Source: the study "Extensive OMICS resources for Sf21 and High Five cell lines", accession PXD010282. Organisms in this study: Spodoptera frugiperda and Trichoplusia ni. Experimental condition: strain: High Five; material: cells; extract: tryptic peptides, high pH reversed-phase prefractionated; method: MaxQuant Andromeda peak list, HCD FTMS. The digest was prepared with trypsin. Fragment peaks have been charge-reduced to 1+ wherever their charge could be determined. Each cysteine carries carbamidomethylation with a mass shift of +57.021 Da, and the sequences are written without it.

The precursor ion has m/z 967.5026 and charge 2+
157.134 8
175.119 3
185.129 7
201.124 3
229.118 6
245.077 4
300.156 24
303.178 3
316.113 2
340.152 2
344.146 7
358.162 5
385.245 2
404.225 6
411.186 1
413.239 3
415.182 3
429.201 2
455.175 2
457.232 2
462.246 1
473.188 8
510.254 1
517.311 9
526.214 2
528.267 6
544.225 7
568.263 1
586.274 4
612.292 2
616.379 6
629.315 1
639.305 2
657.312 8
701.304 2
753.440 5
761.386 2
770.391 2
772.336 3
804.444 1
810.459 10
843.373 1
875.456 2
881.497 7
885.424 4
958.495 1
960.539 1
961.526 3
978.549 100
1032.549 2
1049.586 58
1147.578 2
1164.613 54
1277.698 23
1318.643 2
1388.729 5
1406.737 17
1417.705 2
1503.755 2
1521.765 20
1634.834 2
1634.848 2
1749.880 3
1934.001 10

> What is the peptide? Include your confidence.
AIDLDELDAPAGHVLTGAR
Probability: 99%

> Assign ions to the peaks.
mz,ion
978.549,y10
1049.586,y11
1164.613,y12
300.156,b3
1277.698,y13
1521.765,y15
1406.737,y14
1934.001,precursor
810.459,y8
517.311,y5
657.312,b6
157.134,a2
473.188,DLDE internal
881.497,y9
185.129,b2
344.146,DLD internal
616.379,y6
404.225,y4
229.118,ID internal
528.267,b5
358.162,LDE internal
753.440,y7
1388.729,y14-H2O
245.077,DE internal
885.424,b8
303.178,y3
201.124,ID-CO internal
961.526,y10-NH3
175.119,y1
413.239,b4
1749.880,y17
1634.848,y16
385.245,a4
1503.755,y15-H2O
340.152,LDE-H2O internal
761.386,y15^2
1147.578,y12-NH3
639.305,b6-H2O
1417.705,b14
457.232,IDLD internal
770.391,b7
429.201,ELDA internal
462.246,PAGHV internal
629.315,a6
958.495,precursor-H2O^2
510.254,b5-H2O
960.539,y10-H2O